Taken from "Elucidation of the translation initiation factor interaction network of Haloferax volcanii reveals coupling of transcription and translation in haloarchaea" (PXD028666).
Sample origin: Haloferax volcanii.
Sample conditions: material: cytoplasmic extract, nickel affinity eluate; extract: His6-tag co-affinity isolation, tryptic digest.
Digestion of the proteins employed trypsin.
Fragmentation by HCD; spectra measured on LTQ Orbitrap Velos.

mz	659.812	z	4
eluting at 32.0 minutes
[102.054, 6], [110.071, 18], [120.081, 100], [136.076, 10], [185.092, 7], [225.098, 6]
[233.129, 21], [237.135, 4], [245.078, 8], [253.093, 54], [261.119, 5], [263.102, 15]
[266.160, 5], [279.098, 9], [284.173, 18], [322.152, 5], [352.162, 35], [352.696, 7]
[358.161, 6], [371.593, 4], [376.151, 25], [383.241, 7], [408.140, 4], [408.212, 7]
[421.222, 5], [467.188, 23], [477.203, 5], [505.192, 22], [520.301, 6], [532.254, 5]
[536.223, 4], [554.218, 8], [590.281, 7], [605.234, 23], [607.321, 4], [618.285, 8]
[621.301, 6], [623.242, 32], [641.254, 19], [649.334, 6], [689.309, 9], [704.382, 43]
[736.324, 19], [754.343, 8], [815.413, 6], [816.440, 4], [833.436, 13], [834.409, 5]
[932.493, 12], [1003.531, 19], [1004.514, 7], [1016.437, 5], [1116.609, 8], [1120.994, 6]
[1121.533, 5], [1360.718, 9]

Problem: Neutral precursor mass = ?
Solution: The value is 2635.219 Da, the product of (m/z − 1.00728) and 4.

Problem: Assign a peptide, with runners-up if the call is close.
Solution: DHVDSSLFDPYDELAVEPSHVHK [99%]

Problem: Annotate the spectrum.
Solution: y2 +HK (284.173), y3 +V (383.241), y4 +H (520.301), y5 +S (607.321), y6 +P (704.382), y6^2 (352.696), y7 +E (833.436), y8 +V (932.493), y9 +A (1003.531), y10 +L (1116.609), b2 +DH (253.093), b3 +V (352.162), b4 +D (467.188), b5 +S (554.218), b6 +S (641.254), b7 +L (754.343), b9 +FD (1016.437), y2-18 (266.160), y7-18 (815.413), y7-18^2 (408.212), b6-18 (623.242), b7-18 (736.324), a2 (225.098), PS internal (185.092), HV internal (237.135), DE internal (245.078), FD internal (263.102), YD internal (279.098), PSH internal (322.152), DEL internal (358.161), DPY internal (376.151), YDE internal (408.140), PSHV internal (421.222), PYDE internal (505.192), PYDELA internal (689.309), imm(E) (102.054), imm(H) (110.071), imm(F) (120.081), imm(Y) (136.076)

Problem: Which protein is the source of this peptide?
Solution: Metal-binding protein (FQA18_15175, A0A558G7V1), residues 24 to 46.